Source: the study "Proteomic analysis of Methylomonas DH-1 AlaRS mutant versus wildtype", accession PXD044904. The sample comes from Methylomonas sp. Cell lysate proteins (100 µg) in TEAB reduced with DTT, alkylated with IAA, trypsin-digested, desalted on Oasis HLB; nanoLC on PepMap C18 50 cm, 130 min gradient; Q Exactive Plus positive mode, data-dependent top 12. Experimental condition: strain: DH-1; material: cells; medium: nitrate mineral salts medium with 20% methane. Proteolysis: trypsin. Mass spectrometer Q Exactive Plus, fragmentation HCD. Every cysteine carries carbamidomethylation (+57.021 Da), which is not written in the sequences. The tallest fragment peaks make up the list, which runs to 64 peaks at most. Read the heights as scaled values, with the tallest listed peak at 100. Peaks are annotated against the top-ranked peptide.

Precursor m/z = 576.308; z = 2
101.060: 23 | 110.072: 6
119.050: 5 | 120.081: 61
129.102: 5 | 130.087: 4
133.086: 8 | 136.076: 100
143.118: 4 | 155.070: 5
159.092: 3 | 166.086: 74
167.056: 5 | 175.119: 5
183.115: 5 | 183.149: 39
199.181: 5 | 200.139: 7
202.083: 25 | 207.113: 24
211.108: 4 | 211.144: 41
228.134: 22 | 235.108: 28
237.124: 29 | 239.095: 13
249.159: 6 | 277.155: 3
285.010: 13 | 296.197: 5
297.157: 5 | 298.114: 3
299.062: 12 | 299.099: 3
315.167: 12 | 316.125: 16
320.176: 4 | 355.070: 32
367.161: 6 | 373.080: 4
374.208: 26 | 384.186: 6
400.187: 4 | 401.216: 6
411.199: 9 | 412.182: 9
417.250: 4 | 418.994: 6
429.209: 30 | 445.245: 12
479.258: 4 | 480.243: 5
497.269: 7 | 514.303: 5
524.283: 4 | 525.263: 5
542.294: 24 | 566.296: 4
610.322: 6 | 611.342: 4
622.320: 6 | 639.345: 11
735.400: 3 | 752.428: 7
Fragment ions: {"136.08": "imm(Y)", "166.09": "y1", "120.08": "imm(F)", "211.14": "internal IP", "183.15": "internal IP-CO", "429.21": "b4", "237.12": "y2", "235.11": "internal YA", "374.21": "internal PIY", "202.08": "internal NS", "207.11": "internal YA-CO", "542.29": "b5", "228.13": "b2", "316.13": "internal NSN", "445.25": "internal PIYA", "315.17": "b3", "639.35": "b6", "411.20": "b4-H2O", "412.18": "b4-NH3", "752.43": "b7", "200.14": "a2", "610.32": "y5", "401.22": "a4", "622.32": "b6-NH3", "249.16": "internal IY-CO", "297.16": "b3-H2O", "525.26": "b5-NH3", "524.28": "b5-H2O", "211.11": "b2-NH3", "400.19": "y3", "735.40": "b7-NH3", "298.11": "internal NSN-H2O", "277.16": "internal IY"}
Suggested sequence: INSNIPIYAF
How sure: 99%
PTMs: none; Molecular formula: C55H82N12O15; Monoisotopic mass: 1150.6023 Da; Matched intensity: 75%; Observed mass: 1150.601 Da; Order taken from the database: I1-N2